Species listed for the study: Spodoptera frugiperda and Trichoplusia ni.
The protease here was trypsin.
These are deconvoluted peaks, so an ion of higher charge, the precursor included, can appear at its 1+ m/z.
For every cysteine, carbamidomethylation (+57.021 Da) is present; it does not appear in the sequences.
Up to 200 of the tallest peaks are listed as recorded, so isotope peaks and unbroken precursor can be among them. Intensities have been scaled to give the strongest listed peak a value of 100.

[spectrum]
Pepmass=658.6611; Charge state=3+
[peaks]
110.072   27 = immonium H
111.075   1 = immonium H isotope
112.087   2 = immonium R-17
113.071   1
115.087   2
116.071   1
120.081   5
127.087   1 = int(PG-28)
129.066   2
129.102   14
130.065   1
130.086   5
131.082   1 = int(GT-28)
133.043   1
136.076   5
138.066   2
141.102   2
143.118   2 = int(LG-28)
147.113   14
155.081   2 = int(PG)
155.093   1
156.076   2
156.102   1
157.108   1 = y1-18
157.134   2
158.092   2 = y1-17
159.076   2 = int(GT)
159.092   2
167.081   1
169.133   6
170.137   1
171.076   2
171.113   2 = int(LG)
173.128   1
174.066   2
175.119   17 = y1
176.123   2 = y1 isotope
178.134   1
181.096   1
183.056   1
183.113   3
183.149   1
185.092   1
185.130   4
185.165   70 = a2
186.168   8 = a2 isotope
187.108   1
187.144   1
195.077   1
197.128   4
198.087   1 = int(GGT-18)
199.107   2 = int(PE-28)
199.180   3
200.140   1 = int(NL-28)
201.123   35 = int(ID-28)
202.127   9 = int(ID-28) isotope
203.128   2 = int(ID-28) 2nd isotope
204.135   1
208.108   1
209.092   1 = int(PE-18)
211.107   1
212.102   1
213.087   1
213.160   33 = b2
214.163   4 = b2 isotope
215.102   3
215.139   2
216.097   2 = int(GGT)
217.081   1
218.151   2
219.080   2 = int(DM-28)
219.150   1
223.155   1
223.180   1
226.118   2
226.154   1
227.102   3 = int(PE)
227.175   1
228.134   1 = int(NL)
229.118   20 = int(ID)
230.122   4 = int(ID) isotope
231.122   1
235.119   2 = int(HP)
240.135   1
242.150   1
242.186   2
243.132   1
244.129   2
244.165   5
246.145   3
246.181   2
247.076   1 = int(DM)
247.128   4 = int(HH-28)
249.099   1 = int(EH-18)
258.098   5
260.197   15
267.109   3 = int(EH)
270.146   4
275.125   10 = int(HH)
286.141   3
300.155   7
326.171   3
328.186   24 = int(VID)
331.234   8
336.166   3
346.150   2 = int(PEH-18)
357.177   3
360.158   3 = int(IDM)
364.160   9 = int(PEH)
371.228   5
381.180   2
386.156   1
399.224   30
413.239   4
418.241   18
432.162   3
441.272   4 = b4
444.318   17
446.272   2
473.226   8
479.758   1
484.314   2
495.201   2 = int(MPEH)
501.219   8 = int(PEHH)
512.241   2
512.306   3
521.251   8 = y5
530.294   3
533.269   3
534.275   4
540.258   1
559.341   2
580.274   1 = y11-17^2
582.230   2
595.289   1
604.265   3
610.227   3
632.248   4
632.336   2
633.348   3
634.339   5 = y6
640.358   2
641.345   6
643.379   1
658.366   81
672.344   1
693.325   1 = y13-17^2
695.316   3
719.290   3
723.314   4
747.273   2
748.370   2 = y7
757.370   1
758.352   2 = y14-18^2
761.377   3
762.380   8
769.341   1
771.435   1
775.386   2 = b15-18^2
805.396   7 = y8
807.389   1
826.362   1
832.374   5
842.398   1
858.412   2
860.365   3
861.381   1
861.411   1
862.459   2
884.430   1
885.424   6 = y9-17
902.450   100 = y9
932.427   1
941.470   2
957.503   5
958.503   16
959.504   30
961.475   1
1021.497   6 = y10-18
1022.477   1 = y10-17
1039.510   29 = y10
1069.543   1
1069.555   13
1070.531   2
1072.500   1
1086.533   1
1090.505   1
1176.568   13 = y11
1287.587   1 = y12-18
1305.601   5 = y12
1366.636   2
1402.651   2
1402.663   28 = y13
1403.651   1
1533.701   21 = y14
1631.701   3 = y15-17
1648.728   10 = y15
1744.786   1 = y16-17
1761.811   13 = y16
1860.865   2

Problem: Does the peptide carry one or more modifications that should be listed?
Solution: None.

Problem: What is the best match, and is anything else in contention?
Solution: LVIDMPEHHPGNLGGTMR
Match probability: 99%